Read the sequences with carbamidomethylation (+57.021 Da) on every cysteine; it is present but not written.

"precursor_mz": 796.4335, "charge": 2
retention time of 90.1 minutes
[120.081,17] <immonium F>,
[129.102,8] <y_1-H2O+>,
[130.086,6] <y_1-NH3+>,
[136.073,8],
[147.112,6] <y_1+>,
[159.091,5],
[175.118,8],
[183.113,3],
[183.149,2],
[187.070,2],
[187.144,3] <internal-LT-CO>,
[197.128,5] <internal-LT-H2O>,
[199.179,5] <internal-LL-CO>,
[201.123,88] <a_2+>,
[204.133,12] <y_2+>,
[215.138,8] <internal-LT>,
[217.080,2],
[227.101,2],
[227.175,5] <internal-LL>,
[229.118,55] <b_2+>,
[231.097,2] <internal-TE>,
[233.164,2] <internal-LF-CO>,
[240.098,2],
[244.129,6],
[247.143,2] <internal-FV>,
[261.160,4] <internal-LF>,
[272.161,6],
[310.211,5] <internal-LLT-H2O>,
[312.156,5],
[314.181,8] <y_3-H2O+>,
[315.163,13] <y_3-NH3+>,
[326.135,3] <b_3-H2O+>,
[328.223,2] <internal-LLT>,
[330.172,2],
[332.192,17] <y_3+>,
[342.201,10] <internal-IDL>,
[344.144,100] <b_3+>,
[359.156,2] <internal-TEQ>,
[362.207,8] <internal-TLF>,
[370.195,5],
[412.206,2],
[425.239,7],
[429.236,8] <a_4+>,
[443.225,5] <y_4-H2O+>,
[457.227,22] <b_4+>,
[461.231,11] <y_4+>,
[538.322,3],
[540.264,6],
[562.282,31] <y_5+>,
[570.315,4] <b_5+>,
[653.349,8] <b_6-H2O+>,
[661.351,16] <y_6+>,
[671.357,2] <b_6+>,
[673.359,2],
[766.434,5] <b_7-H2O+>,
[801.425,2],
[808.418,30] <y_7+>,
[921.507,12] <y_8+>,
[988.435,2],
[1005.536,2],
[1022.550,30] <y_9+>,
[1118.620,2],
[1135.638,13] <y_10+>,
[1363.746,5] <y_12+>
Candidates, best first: {"DIDLLTLFVTEQGK": "99%"}
Mods: none
Formula: C72H118N16O24
Calculated monoisotopic mass: 1590.8505 Da
Mass error: +1.2 ppm
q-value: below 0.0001
Source protein: Small ribosomal subunit protein bS18c (rps18, A0T0D4)
Protein positions: 21-34
Taxon: Phaeodactylum tricornutum
Neutral mass: 1590.852 Da
Stretches of unproven order: D1-I2

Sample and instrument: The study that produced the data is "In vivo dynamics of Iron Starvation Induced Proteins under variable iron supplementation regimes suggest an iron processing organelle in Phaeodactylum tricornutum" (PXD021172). The sample originates from Phaeodactylum tricornutum. Protease for the digest: trypsin. The measurements were made on Q Exactive Plus.